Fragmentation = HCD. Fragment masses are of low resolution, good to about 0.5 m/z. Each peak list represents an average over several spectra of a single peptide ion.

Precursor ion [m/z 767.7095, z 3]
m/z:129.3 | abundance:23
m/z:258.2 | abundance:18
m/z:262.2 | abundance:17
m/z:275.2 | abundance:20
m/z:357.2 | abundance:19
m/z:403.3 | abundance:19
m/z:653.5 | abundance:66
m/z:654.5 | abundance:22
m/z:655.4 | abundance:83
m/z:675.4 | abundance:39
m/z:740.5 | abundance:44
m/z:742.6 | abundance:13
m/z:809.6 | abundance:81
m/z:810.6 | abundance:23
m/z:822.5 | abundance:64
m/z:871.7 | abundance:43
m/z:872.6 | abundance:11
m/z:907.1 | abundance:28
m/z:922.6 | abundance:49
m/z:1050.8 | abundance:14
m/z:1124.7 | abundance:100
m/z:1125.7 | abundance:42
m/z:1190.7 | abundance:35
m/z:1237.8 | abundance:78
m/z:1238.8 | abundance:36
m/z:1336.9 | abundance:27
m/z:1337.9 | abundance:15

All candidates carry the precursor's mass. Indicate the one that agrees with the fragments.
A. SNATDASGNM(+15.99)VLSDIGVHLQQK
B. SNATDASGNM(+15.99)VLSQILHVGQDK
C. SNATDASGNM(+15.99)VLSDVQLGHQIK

Selected: A, SNATDASGNM(+15.99)VLSDIGVHLQQK. Matches (b and y ions) = 13 for A, 8 for B and 8 for C.

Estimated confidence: 99%
Interpreted peaks:
| m/z | ion |
|---|---|
| 258.2 | y2-NH3 |
| 275.2 | y2 |
| 357.2 | b4-NH3 |
| 403.3 | y3 |
| 653.5 | y5 |
| 654.5 | y5 M+1 |
| 742.6 | y13++ |
| 809.6 | y7 |
| 810.6 | y7 M+1 |
| 871.7 | y16++ |
| 907.1 | y17++ |
| 922.6 | y8 |
| 1050.8 | y20++ |
| 1124.7 | y10 |
| 1125.7 | y10 M+1 |
| 1237.8 | y11 |
| 1238.8 | y11 M+1 |
| 1336.9 | y12 |
| 1337.9 | y12 M+1 |